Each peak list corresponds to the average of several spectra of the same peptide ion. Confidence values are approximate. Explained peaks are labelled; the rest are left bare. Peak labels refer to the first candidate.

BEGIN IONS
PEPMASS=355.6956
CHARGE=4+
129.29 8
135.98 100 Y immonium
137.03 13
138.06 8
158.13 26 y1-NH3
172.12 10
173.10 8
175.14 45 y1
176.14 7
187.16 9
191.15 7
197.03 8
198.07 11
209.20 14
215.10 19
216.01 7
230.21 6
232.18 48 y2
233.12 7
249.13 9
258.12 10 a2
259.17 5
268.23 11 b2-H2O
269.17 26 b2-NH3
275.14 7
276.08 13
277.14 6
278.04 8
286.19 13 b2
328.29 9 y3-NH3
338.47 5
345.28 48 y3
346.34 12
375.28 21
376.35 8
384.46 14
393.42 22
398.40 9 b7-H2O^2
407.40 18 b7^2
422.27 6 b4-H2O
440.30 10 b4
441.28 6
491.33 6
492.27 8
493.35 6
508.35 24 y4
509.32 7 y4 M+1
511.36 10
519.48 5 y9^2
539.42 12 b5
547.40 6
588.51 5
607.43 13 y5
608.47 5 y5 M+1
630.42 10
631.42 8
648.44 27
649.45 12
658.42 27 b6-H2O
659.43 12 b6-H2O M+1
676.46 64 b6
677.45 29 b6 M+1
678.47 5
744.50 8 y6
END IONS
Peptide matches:
1. ERPGVHHVYLGR - 99%
Modified residues: none; Elemental formula: C63H98N22O16; Calculated mass: 1418.7531 Da; Explained intensity: 60%; Order taken from the database: E1-R2

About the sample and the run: The sample was sourced from Zea mays. Which fragmentation method? HCD. Fragment tolerance: 0.5 m/z.